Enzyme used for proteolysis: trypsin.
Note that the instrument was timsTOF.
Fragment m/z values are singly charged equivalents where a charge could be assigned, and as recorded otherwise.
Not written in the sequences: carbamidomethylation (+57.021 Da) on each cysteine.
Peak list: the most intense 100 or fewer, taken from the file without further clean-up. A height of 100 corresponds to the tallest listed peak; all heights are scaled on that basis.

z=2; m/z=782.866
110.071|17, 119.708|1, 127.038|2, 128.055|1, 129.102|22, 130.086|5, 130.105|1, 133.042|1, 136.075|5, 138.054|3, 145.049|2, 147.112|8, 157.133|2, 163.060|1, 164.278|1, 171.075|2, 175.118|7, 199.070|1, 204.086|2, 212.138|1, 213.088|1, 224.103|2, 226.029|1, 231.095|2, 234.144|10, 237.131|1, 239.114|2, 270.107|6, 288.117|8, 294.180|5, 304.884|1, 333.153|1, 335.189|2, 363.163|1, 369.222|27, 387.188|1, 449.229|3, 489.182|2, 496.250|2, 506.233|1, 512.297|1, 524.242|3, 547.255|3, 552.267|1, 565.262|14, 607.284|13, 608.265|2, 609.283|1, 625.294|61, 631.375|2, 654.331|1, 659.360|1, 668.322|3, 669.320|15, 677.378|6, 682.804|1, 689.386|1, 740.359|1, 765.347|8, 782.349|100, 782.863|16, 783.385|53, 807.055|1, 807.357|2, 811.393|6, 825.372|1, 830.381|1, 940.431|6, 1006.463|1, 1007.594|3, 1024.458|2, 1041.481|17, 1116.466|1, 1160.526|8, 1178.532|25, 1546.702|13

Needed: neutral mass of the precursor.
1563.717 Da, where the mass equals 2 times (m/z − 1.00728).

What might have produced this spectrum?
ESAVHTEAYQNTSK
Confidence: 99%

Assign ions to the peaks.
110.071 is immonium H, 129.102 is y1-H2O, 130.086 is y1-NH3, 130.105 is y1-H2O 13C, 136.075 is immonium Y, 147.112 is y1, 199.070 is b2-H2O, 213.088 is int(TE-H2O), 231.095 is int(TE), 234.144 is y2, 237.131 is int(VH), 239.114 is int(HT), 270.107 is b3-H2O, 288.117 is b3, 335.189 is y3, 363.163 is int(AYQ), 387.188 is b4, 449.229 is y4, 496.250 is a5, 506.233 is b5-H2O, 524.242 is b5, 607.284 is b6-H2O, 625.294 is b6, 740.359 is y6, 782.863 is prec++, 807.357 is b8-H2O, 811.393 is y7, 825.372 is b8, 940.431 is y8, 1024.458 is y9-NH3, 1041.481 is y9, 1160.526 is y10-H2O, 1178.532 is y10

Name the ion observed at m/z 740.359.
m/z 740.359 is labelled y6, which refers to the last 6 residues (YQNTSK), charge 1+.

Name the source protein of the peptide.
Ribosome quality control complex subunit NEMF (Nemf, Q8CCP0), residues 836 to 849.